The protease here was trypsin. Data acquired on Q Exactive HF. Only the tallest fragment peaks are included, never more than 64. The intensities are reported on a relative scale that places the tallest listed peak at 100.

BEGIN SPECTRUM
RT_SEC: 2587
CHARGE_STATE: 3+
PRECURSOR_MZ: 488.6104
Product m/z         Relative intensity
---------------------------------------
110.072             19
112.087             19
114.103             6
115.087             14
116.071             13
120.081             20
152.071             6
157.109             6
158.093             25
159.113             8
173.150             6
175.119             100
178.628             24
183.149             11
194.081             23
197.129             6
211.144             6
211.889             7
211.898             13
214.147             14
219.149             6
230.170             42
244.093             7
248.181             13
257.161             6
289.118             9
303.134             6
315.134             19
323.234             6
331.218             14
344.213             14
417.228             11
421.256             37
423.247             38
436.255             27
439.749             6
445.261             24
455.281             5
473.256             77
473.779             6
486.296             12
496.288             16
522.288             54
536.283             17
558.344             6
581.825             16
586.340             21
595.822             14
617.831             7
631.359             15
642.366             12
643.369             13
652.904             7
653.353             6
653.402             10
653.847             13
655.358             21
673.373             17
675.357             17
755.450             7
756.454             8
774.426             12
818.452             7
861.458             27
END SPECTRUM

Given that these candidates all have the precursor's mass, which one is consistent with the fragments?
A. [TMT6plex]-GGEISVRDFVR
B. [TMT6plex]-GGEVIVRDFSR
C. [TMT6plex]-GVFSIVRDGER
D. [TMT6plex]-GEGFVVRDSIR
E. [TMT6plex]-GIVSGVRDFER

Pick A, [TMT6plex]-GGEISVRDFVR.

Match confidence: 99%
Labelled peaks:
175.119  y1
421.256  y3
536.283  y4
439.749  y7²⁺
496.288  y8²⁺
344.213  b2
473.256  b3
586.340  b4
673.373  b5
522.288  b8²⁺
595.822  b9²⁺
157.109  y1-H2O
158.093  y1-NH3
257.161  y2-NH3
675.357  y5-NH3
774.426  y6-NH3
861.458  y7-NH3
655.358  b5-H2O
445.261  a3
558.344  a4
112.087  imm. R-NH3
120.081  imm. F
230.170  cleaved tag